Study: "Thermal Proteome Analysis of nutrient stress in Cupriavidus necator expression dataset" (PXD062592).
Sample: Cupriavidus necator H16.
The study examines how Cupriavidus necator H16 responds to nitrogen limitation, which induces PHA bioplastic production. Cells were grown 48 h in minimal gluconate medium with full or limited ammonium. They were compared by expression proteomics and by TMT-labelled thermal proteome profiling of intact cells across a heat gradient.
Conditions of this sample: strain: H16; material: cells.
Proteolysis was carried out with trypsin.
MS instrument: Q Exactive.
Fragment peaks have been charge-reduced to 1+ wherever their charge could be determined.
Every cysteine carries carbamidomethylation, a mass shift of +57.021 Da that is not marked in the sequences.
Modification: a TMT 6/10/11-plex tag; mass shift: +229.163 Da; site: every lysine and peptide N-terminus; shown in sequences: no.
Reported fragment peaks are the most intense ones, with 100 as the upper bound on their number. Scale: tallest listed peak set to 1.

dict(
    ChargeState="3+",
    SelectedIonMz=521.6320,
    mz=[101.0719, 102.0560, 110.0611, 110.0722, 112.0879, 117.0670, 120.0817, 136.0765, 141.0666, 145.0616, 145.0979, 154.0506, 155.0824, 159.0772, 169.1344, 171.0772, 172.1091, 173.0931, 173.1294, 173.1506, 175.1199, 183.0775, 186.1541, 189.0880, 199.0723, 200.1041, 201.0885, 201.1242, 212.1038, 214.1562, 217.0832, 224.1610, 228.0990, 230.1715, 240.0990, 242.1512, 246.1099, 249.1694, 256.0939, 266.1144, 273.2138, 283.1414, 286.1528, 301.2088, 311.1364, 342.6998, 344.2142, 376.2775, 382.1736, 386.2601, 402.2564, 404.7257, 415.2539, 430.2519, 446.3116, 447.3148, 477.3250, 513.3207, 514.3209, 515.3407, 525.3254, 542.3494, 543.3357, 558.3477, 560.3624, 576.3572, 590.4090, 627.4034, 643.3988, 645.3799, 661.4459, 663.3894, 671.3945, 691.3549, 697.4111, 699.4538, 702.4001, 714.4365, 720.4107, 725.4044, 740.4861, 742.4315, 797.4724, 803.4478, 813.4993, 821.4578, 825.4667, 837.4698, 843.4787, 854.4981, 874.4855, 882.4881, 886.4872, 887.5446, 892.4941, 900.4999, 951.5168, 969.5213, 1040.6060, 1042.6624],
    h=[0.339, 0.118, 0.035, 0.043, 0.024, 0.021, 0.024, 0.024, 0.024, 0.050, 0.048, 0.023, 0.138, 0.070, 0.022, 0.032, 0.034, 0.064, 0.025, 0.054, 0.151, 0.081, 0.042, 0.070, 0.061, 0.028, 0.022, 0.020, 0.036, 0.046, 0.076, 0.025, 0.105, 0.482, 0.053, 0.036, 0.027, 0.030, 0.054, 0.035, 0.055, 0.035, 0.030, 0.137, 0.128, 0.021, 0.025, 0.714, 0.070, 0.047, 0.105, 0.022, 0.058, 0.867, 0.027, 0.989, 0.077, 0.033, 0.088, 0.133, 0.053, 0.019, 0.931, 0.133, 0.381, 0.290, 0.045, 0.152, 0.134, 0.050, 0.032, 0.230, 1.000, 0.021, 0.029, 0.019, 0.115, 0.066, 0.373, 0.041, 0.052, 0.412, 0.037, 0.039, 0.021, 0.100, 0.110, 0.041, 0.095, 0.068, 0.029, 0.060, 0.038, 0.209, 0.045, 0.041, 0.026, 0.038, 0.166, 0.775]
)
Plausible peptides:
1. AELQATGSEAK | confident, 99%
Share of listed intensity explained: 73%; Cleavages seen: 10 of 10; Protein match: DNA-directed RNA polymerase subunit beta' (rpoC, Q0K607); Species: Cupriavidus necator; Measured neutral mass: 1561.874 Da; Order taken from the database: none
Assigned peaks: 101.0719 is Q immonium; 102.0560 is E immonium; 117.0670 is GS-CO internal; 141.0666 is TG-H2O internal; 145.0616 is GS internal; 145.0979 is AT-CO internal; 155.0824 is AT-H2O internal; 159.0772 is TG internal; 172.1091 is QA-CO internal; 173.0931 is AT internal; 183.0775 is EA-H2O internal; 189.0880 is SE-CO internal; 199.0723 is SE-H2O internal; 200.1041 is QA internal; 201.0885 is EA internal; 214.1562 is LQ-CO internal; 217.0832 is SE internal; 224.1610 is y2^2; 228.0990 is TGS-H2O internal; 230.1715 is cleaved tag; 242.1512 is LQ internal; 246.1099 is TGS internal; 273.2138 is a1; 301.2088 is b1; 376.2775 is y1; 402.2564 is a2; 430.2519 is b2; 447.3148 is y2; 515.3407 is a3; 525.3254 is b3-H2O; 543.3357 is b3; 558.3477 is y3-H2O; 576.3572 is y3; 643.3988 is a4; 645.3799 is y4-H2O; 663.3894 is y4; 671.3945 is b4; 702.4001 is y5-H2O; 714.4365 is a5; 720.4107 is y5; 725.4044 is b5-NH3; 742.4315 is b5; 803.4478 is y6-H2O; 821.4578 is y6; 825.4667 is b6-H2O; 843.4787 is b6; 874.4855 is y7-H2O; 882.4881 is b7-H2O; 892.4941 is y7; 900.4999 is b7; 969.5213 is b8-H2O